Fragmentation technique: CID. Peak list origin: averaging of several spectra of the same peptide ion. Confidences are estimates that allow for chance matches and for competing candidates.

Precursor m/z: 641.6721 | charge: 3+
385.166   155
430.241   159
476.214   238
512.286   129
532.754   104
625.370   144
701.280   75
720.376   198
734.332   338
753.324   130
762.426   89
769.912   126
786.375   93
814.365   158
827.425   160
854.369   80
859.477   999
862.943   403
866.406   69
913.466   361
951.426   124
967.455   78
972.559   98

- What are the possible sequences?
  PTADVC[+57.0215]GIHIPHISLHR [0.99]

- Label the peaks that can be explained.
  y4 512.29 | y5 625.37 | y6 762.43 | y7 859.48 | y7++ 430.24 | y8 972.56 | y12++ 720.38 | y13++ 769.91 | y14++ 827.43 | y15++ 862.94 | y16++ 913.47 | b4 385.17 | b7 701.28 | b8 814.37 | b9 951.43 | b9++ 476.21 | b10++ 532.75 | a8 786.38